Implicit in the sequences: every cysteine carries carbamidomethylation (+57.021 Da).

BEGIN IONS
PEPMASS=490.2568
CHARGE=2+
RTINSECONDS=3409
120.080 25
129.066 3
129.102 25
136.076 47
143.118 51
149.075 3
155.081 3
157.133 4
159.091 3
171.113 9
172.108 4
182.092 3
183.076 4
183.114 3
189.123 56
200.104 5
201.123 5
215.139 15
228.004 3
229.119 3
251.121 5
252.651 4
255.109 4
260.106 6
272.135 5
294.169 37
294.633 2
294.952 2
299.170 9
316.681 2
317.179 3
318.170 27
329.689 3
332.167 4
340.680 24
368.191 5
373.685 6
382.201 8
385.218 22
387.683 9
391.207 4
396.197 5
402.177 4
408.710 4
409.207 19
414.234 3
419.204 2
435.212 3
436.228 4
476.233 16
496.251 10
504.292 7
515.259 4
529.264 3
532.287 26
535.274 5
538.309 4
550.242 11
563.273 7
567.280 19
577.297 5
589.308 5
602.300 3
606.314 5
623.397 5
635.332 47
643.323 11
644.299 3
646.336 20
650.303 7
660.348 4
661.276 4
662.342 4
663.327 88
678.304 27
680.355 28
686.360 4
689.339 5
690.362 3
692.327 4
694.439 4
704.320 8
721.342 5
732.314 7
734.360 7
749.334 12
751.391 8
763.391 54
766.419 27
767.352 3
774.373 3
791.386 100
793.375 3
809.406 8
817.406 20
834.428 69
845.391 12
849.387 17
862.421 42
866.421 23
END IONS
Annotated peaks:
Imm-F: 120.08
y2-H2O: 171.11
y2: 189.12
a2: 201.12
b2: 229.12
y3-H2O: 299.17
y3: 317.18
b5^2: 332.17
b3-NH3: 368.19
b3: 385.22
b6-NH3^2: 387.68
b6^2: 396.20
int. DRF: 419.20
a4: 504.29
b4-NH3: 515.26
b4: 532.29
int. DRFM: 550.24
int. RFMQ: 563.27
a5: 635.33
b5: 663.33
y6-NH3: 734.36
y6: 751.39
a6: 763.39
b6: 791.39
a7: 834.43
b7-NH3: 845.39
y7-NH3: 849.39
b7: 862.42
y7: 866.42
Top hit: IDRFMQAV
Probability: 99%
Modified residues: none
Calculated monoisotopic mass: 978.4957 Da
Explained intensity: 51%
Bonds covered: 7 of 7
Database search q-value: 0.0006
Precursor neutral mass: 978.499 Da
Residues the ladder does not order: none

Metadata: Sample species: Homo sapiens. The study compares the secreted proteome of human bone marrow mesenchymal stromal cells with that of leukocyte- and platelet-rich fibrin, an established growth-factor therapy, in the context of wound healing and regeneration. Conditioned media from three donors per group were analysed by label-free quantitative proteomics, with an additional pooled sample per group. The proteins underwent trypsin digestion. Instrument and fragmentation method: LTQ Orbitrap Elite, HCD.